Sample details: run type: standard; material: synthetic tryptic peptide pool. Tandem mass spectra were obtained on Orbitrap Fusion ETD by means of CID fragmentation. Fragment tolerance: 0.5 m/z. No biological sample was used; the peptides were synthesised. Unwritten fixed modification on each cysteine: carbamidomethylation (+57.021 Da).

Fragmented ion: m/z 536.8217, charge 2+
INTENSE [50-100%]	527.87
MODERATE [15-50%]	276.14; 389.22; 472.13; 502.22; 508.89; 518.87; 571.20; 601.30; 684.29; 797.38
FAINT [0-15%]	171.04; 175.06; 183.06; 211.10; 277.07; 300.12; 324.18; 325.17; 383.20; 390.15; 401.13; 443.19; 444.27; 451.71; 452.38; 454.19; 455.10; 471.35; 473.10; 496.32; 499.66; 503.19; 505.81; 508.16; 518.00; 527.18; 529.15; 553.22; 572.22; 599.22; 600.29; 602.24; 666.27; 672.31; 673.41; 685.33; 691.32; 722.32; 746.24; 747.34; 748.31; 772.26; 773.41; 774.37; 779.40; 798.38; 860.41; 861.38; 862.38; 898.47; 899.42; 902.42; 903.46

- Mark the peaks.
  175.06 [y1]; 276.14 [y2]; 389.22 [y3]; 502.22 [y4]; 601.30 [y5]; 672.31 [y6]; 773.41 [y7]; 902.42 [y8]; 451.71 [y8(2+)]; 171.04 [b2]; 300.12 [b3]; 401.13 [b4]; 472.13 [b5]; 571.20 [b6]; 684.29 [b7]; 797.38 [b8]; 898.47 [b9]; 454.19 [b5-18]; 553.22 [b6-18]; 666.27 [b7-18]; 779.40 [b8-18]; 527.87 [parent-18(2+)]; 390.15 [y3 M+1]; 455.10 [b5-18 M+1]; 473.10 [b5 M+1]; 503.19 [y4 M+1]; 572.22 [b6 M+1]; 602.24 [y5 M+1]; 673.41 [y6 M+1]; 685.33 [b7 M+1]; 774.37 [y7 M+1]; 798.38 [b8 M+1]; 899.42 [b9 M+1]; 903.46 [y8 M+1]

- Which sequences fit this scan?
  #1 GLETAVLLTR (almost certain)

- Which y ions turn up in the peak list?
  y1, y2, y3, y4, y5, y6, y7 and y8.

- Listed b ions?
  b2, b3, b4, b5, b6, b7, b8 and b9.

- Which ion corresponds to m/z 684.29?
  The identity of the m/z 684.29 peak is b7: the first 7 residues (GLETAVL), charge 1+.